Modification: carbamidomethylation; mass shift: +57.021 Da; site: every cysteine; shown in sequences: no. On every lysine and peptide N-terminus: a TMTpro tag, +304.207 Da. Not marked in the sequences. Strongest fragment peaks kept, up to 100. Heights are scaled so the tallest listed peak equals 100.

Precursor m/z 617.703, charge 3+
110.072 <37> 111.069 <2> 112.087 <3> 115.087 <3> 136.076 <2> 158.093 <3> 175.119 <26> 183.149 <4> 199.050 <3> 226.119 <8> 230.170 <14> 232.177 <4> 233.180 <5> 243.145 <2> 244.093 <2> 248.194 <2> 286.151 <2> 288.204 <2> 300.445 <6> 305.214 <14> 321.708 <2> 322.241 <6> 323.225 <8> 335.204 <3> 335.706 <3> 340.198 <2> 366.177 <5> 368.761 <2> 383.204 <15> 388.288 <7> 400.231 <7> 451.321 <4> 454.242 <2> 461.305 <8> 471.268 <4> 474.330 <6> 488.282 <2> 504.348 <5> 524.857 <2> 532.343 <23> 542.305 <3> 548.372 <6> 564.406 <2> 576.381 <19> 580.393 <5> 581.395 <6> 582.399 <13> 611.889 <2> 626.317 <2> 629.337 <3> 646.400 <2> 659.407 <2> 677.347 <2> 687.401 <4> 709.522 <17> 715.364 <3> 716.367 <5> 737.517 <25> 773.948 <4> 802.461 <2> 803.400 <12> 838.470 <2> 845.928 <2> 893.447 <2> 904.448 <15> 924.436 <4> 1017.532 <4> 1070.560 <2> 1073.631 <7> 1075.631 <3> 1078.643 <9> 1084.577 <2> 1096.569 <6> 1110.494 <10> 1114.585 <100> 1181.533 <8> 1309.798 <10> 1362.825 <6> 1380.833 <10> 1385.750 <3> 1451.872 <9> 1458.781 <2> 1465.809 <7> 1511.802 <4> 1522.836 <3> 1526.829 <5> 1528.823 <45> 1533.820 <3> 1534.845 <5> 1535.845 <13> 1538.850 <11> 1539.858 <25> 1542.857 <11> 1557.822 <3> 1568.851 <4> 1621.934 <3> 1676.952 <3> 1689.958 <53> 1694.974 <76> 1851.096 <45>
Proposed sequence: KPLTSSSAAPQR
Conf.: 0.90
Also possible: KPLSREDEIR (prob. 0.05)
More than one sequence is compatible with the scan.
Modified residues: only the fixed ones
Formula: C68[13C]14H141N19[15N]4O24
Calculated monoisotopic mass: 1850.0871 Da
Neutral mass: 1850.087 Da
Peak annotations (top candidate):
112.087 → Imm-R-NH3
158.093 → y1-NH3
175.119 → y1
286.151 → y2-NH3
305.214 → tag ion
383.204 → y3-NH3
400.231 → y3
454.242 → y4-NH3
471.268 → y4
474.330 → b3^2
524.857 → b4^2
542.305 → y5
611.889 → b6^2
629.337 → y6
646.400 → b7-H2O^2
709.522 → a1
716.367 → y7
737.517 → b1
803.400 → y8
904.448 → y9
1017.532 → y10
1096.569 → y11-H2O
1114.585 → y11
1309.798 → b7
1362.825 → b8-H2O
1380.833 → b8
1451.872 → b9
1851.096 → precursor

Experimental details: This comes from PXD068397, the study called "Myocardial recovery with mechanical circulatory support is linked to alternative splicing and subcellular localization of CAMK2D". Sample source (organism): Homo sapiens. The digest was prepared with trypsin. MS/MS acquired on Q Exactive HF-X. Fragment m/z values are singly charged equivalents where a charge could be assigned, and as recorded otherwise.